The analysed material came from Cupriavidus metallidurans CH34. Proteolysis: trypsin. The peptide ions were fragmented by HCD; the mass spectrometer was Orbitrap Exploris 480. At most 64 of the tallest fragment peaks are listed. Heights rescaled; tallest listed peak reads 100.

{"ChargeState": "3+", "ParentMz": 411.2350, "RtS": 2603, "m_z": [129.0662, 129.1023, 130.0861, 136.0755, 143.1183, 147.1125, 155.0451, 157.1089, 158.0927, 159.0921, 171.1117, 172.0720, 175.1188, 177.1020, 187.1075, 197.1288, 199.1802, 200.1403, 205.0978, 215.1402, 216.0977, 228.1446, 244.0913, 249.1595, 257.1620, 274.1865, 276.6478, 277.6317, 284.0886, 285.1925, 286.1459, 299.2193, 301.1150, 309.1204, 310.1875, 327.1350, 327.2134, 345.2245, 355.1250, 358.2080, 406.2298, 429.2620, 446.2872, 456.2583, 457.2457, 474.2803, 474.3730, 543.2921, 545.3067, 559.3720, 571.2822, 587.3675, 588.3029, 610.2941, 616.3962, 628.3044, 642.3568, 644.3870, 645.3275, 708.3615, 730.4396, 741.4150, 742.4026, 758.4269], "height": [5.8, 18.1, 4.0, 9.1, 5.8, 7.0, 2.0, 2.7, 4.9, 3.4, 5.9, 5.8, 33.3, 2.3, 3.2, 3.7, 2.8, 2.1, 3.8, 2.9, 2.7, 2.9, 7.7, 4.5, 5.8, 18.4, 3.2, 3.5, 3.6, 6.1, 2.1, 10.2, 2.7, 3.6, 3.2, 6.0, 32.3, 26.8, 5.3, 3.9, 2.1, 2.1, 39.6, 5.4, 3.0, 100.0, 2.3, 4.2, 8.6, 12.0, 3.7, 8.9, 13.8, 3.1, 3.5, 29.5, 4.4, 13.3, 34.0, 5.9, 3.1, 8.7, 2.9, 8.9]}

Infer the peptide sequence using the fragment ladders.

Precursor m/z 411.2350, charge 3+, neutral mass 1230.683 Da.

Start at 19.018 (water plus a proton) and follow the y series from the C-terminus:
y1 175.1188: +156.1010 = R
y2 274.1865: +99.0677 = V
y3 345.2245: +71.0380 = A
y5 588.3029: +243.0784 = maybe D + Q, or E + N; order not shown
y6 645.3275: +57.0246 = G
Whole peptide (MH+) minus the last y ion: 586.36 = a stretch that the mass alone does not identify

b ladder as read from the N-terminus, with a proton (1.007) as the base:
b2 228.1446: +227.1373 = maybe A + R, or L/I + N, or Q + V; order not shown
b3 327.2134: +99.0688 = V
b4 474.2803: +147.0669 = F
b5 587.3675: +113.0872 = L/I
b6 644.3870: +57.0195 = G
b7 758.4269: +114.0399 = N

From b 758.4269, y 345.2245 and the neutral mass: 129.05 = E

That gives {227.1373}VFLGNEAVR; these steps do not settle the rest. Mass does not tell L from I, so L stands for either.

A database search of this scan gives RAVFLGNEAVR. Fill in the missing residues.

Gap 227.1373 -> RA (227.138)
Calculated mass 1230.683 Da; observed 1230.683 Da.

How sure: very strong
Marked peaks: 143.12 (int AV-28); 157.11 (y1-18); 158.09 (y1-17); 171.11 (int AV); 172.07 (int GN); 175.12 (y1); 216.10 (int NE-28); 228.14 (b2); 244.09 (int NE); 257.16 (y2-17); 274.19 (y2); 286.15 (y5-17^2); 299.22 (a3); 301.12 (int GNE); 310.19 (b3-17); 327.21 (b3); 345.22 (y3); 446.29 (a4); 456.26 (y4-18); 457.25 (y4-17); 474.28 (b4); 559.37 (a5); 571.28 (y5-17); 587.37 (b5); 588.30 (y5); 628.30 (y6-17); 644.39 (b6); 645.33 (y6); 758.43 (b7)